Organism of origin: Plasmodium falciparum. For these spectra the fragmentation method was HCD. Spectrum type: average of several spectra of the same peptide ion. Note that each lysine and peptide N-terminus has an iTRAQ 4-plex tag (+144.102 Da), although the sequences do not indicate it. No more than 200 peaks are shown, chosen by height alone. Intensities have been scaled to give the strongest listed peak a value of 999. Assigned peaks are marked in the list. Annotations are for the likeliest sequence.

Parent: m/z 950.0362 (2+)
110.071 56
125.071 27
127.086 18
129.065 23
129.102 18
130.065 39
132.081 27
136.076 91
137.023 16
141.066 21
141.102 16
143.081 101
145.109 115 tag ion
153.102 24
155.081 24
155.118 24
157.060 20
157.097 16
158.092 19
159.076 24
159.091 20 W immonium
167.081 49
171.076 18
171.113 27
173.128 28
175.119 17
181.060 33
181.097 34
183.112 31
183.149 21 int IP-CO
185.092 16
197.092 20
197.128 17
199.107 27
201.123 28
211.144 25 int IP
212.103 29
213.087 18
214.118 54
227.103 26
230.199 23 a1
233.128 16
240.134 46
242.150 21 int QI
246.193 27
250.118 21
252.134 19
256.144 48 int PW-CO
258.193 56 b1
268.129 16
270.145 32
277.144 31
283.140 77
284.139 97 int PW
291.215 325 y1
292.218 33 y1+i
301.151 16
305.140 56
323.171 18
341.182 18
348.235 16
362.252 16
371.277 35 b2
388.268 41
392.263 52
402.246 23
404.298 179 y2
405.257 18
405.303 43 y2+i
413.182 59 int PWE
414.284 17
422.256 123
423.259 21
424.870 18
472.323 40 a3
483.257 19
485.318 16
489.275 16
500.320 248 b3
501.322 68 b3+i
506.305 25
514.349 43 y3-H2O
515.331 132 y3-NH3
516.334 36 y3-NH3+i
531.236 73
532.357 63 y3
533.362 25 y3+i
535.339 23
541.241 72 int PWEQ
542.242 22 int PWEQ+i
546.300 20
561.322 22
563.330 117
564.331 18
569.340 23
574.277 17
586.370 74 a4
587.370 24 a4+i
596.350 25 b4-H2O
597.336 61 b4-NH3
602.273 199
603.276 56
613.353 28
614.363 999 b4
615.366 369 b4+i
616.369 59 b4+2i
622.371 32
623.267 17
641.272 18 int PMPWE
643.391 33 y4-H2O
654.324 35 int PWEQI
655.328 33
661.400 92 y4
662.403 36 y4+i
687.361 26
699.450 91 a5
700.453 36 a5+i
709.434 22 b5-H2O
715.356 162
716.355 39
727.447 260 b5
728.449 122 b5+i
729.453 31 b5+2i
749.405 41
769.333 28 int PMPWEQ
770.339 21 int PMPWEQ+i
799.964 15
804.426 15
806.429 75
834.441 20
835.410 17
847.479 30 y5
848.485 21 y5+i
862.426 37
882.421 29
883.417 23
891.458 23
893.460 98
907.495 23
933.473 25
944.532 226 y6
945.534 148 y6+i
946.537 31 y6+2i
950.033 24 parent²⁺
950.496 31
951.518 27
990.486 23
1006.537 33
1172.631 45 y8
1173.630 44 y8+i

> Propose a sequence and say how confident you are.
LLENIPMPWEQIK 0.99

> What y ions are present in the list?
y1, y2, y3, y4, y5, y6 and y8.